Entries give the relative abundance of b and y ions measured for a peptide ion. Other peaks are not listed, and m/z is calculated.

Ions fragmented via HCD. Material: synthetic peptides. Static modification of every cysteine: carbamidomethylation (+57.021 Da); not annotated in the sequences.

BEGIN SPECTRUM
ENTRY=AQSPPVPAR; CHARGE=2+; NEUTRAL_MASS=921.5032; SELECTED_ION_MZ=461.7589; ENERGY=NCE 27
#mass,Abund,assignment
175.119,10,y_1
200.103,519,b_2
270.169,70,y_5++
287.135,180,b_3
318.695,969,y_6++
343.209,140,y_3
362.211,120,y_7++
442.277,50,y_4
539.330,460,y_5
580.309,20,b_6
636.383,649,y_6
723.415,999,y_7
END SPECTRUM

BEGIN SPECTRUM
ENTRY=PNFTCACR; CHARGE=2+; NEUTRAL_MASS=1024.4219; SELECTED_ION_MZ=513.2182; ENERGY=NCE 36
#mass,Abund,assignment
175.119,200,y_1
212.103,729,b_2
335.150,110,y_2
359.171,80,b_3
406.187,200,y_3
460.219,10,b_4
566.217,549,y_4
667.265,669,y_5
814.333,849,y_6
928.376,999,y_7
END SPECTRUM

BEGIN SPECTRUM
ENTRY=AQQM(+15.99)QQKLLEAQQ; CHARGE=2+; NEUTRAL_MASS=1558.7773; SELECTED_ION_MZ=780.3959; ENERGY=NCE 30
#mass,Abund,assignment
147.076,796,y_1
200.103,812,b_2
275.135,999,y_2
328.162,343,b_3
346.172,31,y_3
475.197,187,b_4
479.272,94,y_8++
603.255,515,b_5
607.814,94,b_10++
643.332,172,b_11++
707.361,140,b_12++
957.536,796,y_8
1085.577,62,b_9
1214.620,62,b_10
1285.657,406,b_11
1360.689,78,y_11
1413.715,62,b_12
END SPECTRUM

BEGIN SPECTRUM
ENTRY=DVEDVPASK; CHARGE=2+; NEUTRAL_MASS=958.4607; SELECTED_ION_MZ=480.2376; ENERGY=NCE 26
#mass,Abund,assignment
147.113,10,y_1
215.103,360,b_2
234.145,40,y_2
305.182,20,y_3
344.145,50,b_3
402.235,470,y_4
422.724,10,y_8++
459.172,60,b_4
501.303,170,y_5
558.241,10,b_5
616.330,290,y_6
745.373,999,y_7
END SPECTRUM

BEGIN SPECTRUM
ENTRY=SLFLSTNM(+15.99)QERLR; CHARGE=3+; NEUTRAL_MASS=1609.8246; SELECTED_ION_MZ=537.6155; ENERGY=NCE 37
#mass,Abund,assignment
175.119,454,y_1
201.123,908,b_2
222.656,30,y_3++
288.203,91,y_2
348.192,272,b_3
444.304,151,y_3
532.269,121,y_8++
575.785,999,y_9++
632.327,605,y_10++
705.862,757,y_11++
END SPECTRUM

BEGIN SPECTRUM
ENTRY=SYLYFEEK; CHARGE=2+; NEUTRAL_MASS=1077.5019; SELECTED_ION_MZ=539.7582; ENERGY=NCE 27
#mass,Abund,assignment
147.113,30,y_1
251.103,819,b_2
276.155,130,y_2
364.187,160,b_3
405.198,70,y_3
414.711,60,y_6++
496.242,20,y_7++
552.266,310,y_4
715.330,669,y_5
828.414,999,y_6
991.477,20,y_7
END SPECTRUM